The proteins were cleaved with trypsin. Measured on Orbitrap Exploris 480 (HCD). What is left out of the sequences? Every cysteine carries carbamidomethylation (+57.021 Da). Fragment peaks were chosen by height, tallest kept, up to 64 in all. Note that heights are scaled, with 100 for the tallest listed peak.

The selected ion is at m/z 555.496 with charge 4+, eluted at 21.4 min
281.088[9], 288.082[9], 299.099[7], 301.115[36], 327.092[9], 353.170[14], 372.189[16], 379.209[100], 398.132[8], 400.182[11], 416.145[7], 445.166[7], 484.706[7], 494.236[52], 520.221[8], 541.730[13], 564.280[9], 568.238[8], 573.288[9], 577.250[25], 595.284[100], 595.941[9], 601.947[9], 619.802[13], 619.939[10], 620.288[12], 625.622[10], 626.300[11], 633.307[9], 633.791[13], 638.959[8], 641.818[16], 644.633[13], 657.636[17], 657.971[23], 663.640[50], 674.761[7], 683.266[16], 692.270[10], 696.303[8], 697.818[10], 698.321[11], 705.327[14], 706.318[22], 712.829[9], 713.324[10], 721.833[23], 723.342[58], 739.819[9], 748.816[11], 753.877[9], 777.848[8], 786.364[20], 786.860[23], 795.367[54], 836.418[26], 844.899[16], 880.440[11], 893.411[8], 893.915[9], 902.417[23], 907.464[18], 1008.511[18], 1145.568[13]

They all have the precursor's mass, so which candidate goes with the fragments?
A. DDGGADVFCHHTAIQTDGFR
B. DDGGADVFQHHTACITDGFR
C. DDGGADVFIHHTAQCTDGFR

A, DDGGADVFCHHTAIQTDGFR. Matched b and y ions per candidate: 22 for A, 13 for B and 13 for C.

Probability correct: 99%
Fragment matches: 379.209 -> y3, 595.284 -> y5, 723.342 -> y6, 795.367 -> y13 2+, 494.236 -> y4, 663.640 -> y18 3+, 301.115 -> DGGA internal, 836.418 -> y7, 786.860 -> y13-NH3 2+, 721.833 -> y12 2+, 902.417 -> y15 2+, 706.318 -> y6-NH3, 786.364 -> y13-H2O 2+, 1008.511 -> y9, 907.464 -> y8, 844.899 -> y14 2+, 683.266 -> b13-H2O 2+, 641.818 -> y11 2+, 353.170 -> y6-H2O 2+, 705.327 -> y6-H2O, 644.633 -> y17 3+, 1145.568 -> y10, 748.816 -> b14 2+, 692.270 -> b13 2+, 713.324 -> y12-NH3 2+, 625.622 -> y16 3+, 893.915 -> y15-H2O 2+ 13C, 633.307 -> y11-NH3 2+, 573.288 -> y10 2+, 327.092 -> b4-H2O, 564.280 -> y10-H2O 2+, 712.829 -> y12-H2O 2+, 601.947 -> y15 3+, 288.082 -> b3, 893.411 -> y15-H2O 2+, 398.132 -> b5-H2O, 416.145 -> b5, 445.166 -> FCH internal